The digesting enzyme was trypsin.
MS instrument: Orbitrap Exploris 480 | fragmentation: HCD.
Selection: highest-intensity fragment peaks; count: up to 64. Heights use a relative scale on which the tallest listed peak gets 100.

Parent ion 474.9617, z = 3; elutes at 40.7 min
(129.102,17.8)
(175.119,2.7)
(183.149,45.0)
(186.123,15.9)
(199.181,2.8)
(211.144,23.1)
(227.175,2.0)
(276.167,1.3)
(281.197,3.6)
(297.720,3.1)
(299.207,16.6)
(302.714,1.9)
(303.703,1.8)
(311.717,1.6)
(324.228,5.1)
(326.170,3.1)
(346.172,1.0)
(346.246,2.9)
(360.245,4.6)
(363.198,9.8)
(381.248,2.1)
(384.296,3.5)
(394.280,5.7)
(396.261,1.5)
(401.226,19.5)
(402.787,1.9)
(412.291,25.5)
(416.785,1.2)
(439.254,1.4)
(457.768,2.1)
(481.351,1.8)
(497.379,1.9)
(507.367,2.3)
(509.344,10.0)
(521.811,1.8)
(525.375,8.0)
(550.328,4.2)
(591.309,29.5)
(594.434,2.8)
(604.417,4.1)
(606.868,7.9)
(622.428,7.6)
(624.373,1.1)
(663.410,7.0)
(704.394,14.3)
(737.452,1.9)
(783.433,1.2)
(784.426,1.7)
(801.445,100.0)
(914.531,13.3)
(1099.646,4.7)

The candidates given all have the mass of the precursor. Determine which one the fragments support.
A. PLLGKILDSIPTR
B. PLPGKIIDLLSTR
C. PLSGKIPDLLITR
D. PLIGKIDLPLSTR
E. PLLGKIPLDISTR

E

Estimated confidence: confident
Ions assigned: 175.119: y1; 183.149: a2; 186.123: int GK; 199.181: int LL-CO; 211.144: b2; 227.175: int LL; 276.167: y2; 299.207: int LGK; 302.714: b6-H2O²⁺; 311.717: b6²⁺; 324.228: b3; 326.170: int PLD; 346.172: y3-NH3; 360.245: b7²⁺; 363.198: y3; 381.248: b4; 396.261: int GKIP; 401.226: y7²⁺; 412.291: int LLGK; 416.785: b8²⁺; 439.254: int IPLD; 457.768: y8²⁺; 481.351: a5; 509.344: b5; 521.811: y9²⁺; 550.328: y10²⁺; 591.309: y5; 594.434: a6; 604.417: b6-H2O; 606.868: y11²⁺; 622.428: b6; 663.410: y12²⁺; 704.394: y6; 783.433: y7-H2O; 784.426: y7-NH3; 801.445: y7; 914.531: y8; 1099.646: y10